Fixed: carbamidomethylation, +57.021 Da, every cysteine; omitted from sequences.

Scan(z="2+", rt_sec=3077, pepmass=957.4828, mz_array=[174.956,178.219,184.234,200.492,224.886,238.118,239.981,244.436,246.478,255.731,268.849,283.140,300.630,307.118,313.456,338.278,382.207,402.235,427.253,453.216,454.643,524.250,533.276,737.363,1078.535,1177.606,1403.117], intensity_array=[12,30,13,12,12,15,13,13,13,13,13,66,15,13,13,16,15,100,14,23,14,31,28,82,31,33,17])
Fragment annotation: 402.235 y4 | 533.276 y5 | 1078.535 y10 | 1177.606 y11 | 453.216 b4 | 524.250 b5 | 737.363 b7 | 283.140 int PAN | 382.207 int PANV
Putative IDs:
- [-17.0265]-QPFPANVVFNNGLMPSAK (prob. 0.90)
PTMs: cyclisation to pyroglutamate on the N-terminus
Calculated mass: 1912.9506 Da
Share of listed intensity explained: 61%
Backbone bonds with an ion: 6 of 17
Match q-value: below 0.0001
From protein: cellulase (Fjoh_1022, A5FL64)
Measured neutral mass: 1912.951 Da

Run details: Source species: Flavobacterium johnsoniae UW101. Experimental condition: strain: UW101; extract: SDS-PAGE gel bands, trypsin digest. The protease here was trypsin. The data come from Orbitrap Fusion Lumos.